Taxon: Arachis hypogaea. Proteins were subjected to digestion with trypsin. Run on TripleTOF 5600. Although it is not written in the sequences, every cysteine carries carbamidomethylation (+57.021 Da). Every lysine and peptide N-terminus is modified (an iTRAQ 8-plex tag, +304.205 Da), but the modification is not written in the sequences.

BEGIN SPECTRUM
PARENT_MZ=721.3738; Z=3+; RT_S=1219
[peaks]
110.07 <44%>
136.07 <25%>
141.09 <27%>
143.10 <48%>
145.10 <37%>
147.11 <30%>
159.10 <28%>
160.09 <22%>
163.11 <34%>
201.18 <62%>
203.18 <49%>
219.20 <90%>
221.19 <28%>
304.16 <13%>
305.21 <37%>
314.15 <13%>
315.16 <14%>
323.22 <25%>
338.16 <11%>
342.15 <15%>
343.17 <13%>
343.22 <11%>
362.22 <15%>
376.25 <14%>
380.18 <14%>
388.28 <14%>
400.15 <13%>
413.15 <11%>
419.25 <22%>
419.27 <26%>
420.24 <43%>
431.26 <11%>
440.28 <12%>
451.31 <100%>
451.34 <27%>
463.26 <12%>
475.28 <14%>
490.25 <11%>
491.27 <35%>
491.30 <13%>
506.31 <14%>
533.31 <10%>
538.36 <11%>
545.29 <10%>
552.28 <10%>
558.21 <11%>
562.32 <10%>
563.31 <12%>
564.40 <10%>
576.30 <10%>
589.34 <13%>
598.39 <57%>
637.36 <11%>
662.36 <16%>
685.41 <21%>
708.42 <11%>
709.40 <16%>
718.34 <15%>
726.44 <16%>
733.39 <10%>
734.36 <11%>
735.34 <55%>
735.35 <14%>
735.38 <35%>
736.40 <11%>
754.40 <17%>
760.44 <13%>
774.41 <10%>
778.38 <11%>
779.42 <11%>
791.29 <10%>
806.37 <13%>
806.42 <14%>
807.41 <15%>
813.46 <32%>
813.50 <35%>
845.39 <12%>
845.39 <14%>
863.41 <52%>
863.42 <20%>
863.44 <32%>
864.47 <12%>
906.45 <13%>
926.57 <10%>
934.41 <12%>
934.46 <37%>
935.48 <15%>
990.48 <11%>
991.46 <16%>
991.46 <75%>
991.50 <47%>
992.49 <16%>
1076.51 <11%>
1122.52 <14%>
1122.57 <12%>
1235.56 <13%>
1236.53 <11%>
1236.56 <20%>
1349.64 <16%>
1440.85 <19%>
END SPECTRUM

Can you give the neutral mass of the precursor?
Multiplying (m/z − 1.00728) by 3 gives a neutral mass of 2161.100 Da.

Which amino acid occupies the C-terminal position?
Lysine (K)

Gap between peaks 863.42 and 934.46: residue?
The gap comes to 71.04. The residue that fits is alanine (A), residue mass 71.04.

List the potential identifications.
1. NSGGDAGAGMNLSQFK: firm

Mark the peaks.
[(451.31, "y1+"), (991.46, "b9+"), (598.39, "y2+"), (934.46, "b8+"), (419.25, "b1+"), (1236.56, "b11+"), (863.42, "b7+"), (726.44, "y3+"), (1349.64, "b12+"), (718.34, "b5-NH3+"), (845.39, "b7-H2O+"), (735.35, "b5+"), (1122.52, "b10+"), (563.31, "b3+"), (926.57, "y5+"), (545.29, "b3-H2O+")]

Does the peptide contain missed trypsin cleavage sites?
It has none.

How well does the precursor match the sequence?
Since the calculated m/z is 721.3755, the error works out to -2.4 ppm.

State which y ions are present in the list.
y1, y2, y3 and y5.